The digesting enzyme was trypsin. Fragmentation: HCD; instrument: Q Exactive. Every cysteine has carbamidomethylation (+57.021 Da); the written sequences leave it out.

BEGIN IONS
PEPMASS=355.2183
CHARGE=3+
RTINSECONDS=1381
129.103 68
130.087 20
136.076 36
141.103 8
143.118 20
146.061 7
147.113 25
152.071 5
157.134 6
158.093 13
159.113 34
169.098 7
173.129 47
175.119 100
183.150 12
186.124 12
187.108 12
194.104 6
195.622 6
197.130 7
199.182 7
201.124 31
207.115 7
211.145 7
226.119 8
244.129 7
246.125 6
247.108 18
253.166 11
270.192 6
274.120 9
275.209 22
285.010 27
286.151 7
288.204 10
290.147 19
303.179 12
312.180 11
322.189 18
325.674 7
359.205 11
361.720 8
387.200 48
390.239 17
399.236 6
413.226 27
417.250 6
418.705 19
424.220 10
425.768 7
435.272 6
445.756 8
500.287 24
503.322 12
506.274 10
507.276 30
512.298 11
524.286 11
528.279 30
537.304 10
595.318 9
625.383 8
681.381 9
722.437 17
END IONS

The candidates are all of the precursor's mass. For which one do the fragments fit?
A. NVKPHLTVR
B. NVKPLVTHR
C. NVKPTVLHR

Best fit: B
Matched fragment ions of the b and y series: 5 for A, 9 for B and 6 for C.

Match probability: 0.99
Assignments: [(175.12, "y1"), (312.18, "y2"), (413.23, "y3"), (207.12, "y3(2+)"), (512.30, "y4"), (625.38, "y5"), (722.44, "y6"), (361.72, "y6(2+)"), (425.77, "y7(2+)"), (158.09, "y1-17"), (417.25, "y7-17(2+)"), (186.12, "a2")]